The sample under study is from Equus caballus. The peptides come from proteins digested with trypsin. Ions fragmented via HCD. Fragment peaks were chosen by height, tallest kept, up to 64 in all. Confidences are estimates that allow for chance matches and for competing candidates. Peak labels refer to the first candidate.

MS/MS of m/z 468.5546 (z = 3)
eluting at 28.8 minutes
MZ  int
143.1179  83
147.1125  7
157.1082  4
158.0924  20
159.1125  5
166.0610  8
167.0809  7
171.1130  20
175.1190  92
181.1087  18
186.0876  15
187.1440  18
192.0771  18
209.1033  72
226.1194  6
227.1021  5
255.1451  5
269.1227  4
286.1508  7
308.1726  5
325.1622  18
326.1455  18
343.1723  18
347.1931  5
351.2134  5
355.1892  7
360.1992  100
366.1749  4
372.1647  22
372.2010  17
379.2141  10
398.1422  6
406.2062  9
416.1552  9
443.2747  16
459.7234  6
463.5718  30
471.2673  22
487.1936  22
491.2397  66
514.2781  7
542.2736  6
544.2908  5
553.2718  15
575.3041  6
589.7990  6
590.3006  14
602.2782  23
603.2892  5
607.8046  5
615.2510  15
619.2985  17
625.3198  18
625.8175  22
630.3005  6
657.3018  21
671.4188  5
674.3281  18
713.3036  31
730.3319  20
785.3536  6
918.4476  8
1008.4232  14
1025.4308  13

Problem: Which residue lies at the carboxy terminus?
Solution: Arginine, i.e. R.

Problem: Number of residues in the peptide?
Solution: It has 12 residues.

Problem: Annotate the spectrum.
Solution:
  175.1190 y1
  360.1992 y3
  491.2397 y4
  619.2985 y5
  171.1130 b2
  542.2736 b5
  657.3018 b6
  785.3536 b7
  157.1082 y1-H2O
  158.0924 y1-NH3
  286.1508 y2-NH3
  343.1723 y3-NH3
  730.3319 y6-NH3
  1008.4232 y8-NH3
  143.1179 a2
  514.2781 a5
  181.1087 AH-CO internal
  186.0876 GQ internal
  209.1033 AH internal
  308.1726 VAH internal
  372.1647 AHY internal
  416.1552 HYD internal
  487.1936 AHYD internal

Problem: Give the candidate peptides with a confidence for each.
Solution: AVAHYDQQMGQR
Match confidence: near certain

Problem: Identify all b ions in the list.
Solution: b2, b5, b6 and b7.

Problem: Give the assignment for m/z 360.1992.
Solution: At m/z 360.1992 the ion is y3, which denotes the last 3 residues (GQR), charge 1+.